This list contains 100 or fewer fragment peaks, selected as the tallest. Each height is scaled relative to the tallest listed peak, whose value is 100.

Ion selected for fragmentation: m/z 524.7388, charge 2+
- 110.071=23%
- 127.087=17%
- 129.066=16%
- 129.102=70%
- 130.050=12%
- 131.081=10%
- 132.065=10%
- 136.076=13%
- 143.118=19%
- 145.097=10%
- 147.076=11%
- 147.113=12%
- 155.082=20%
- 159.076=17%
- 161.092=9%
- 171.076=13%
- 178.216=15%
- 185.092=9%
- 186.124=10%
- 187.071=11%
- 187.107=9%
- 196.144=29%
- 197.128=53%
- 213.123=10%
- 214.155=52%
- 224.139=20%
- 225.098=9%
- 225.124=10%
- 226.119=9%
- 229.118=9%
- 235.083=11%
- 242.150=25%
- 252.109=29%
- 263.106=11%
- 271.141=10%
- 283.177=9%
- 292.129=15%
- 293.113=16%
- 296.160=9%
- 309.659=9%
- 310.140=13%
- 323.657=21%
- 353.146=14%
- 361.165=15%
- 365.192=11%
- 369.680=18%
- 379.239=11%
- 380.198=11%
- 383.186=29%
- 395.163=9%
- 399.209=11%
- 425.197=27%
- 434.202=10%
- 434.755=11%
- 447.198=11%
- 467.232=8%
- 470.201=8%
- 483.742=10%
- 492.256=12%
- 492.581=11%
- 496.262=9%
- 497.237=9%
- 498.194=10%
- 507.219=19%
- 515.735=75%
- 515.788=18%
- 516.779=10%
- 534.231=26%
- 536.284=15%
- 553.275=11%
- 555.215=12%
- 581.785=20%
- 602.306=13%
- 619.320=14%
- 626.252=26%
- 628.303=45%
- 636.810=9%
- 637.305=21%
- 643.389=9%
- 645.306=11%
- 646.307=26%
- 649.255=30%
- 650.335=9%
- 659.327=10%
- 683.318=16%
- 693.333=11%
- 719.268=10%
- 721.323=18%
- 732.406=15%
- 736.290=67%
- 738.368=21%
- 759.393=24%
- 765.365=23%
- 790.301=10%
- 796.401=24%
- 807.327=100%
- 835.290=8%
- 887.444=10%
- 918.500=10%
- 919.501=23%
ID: QIASDSHQY - almost certain, 99%
Elemental formula: C44H65N13O17
Calculated mass: 1047.4621 Da
Explained intensity: 34%
Bonds covered: 7 of 8
Protein match: Protein-L-isoaspartate O-methyltransferase domain-containing protein 1 (PCMTD1, Q96MG8)
Neutral mass: 1047.463 Da
Peak annotations: 807.33: y7, 515.74: precursor-H2O++, 736.29: y6, 214.16: a2, 649.26: y5, 425.20: b8-H2O++, 534.23: y4, 242.15: b2, 110.07: Imm-H, 224.14: b2-H2O, 721.32: b7-H2O, 293.11: y2-NH3, 292.13: y2-H2O, 361.17: b7-H2O++, 310.14: y2, 136.08: Imm-Y, 447.20: y3, 434.20: b8++, 790.30: y7-NH3, 719.27: y6-NH3, 225.12: b2-NH3, 497.24: b5-H2O, 395.16: y7-H2O++, 296.16: b3-NH3

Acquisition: Source species: Homo sapiens. Conditions of this sample: extract: HLA-I bound peptides (immunoprecipitation). These are peptides measured without any protease digest. Instrument: Orbitrap Fusion Lumos, HCD.